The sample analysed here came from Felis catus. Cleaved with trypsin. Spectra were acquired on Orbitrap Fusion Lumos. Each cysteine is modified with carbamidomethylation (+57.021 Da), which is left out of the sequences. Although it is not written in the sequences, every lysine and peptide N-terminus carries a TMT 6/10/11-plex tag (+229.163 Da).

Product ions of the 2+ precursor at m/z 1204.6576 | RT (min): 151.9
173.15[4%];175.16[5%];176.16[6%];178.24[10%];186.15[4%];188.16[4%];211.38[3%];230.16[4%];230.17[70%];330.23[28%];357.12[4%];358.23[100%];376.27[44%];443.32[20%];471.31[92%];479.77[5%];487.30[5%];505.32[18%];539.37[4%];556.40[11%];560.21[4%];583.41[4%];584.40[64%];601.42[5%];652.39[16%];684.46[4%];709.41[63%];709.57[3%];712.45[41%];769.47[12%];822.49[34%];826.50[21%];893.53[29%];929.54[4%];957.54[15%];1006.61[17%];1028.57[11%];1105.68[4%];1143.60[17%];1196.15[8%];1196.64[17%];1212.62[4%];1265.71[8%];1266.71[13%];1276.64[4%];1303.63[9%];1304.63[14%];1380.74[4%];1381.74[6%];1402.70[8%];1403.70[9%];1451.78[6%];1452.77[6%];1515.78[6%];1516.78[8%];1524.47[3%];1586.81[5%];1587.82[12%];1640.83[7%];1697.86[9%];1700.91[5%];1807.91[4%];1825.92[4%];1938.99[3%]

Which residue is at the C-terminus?
Residue: lysine (K).

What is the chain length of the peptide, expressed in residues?
18 residues in total.

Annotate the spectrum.
* 376.27 = y1 +K
* 505.32 = y2 +E
* 652.39 = y3 +F
* 709.41 = y4 +G
* 822.49 = y5 +L
* 893.53 = y6 +A
* 1006.61 = y7 +L
* 1105.68 = y8 +V
* 1265.71 = y9 +C
* 1380.74 = y10 +D
* 1451.78 = y11 +A
* 358.23 = b1 +Q
* 471.31 = b2 +L
* 584.40 = b3 +I
* 712.45 = b4 +Q
* 769.47 = b5 +G
* 826.50 = b6 +G
* 957.54 = b7 +M
* 1028.57 = b8 +A
* 1143.60 = b9 +D
* 1303.63 = b10 +C
* 1402.70 = b11 +V
* 1515.78 = b12 +L
* 1586.81 = b13 +A
* 487.30 = y2-H2O
* 330.23 = a1
* 443.32 = a2
* 556.40 = a3
* 684.46 = a4
* 929.54 = a7
* 1196.15 = precursor-NH3²⁺
* 230.17 = tag ion
* 1266.71 = y9 isotope
* 1304.63 = b10 isotope
* 1381.74 = y10 isotope
* 1403.70 = b11 isotope
* 1452.77 = y11 isotope
* 1516.78 = b12 isotope

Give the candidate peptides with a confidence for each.
QLIQGGMADCVLALGFEK
P(correct): 99%

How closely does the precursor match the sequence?
The error is -0.1 ppm relative to the theoretical m/z of 1204.6577.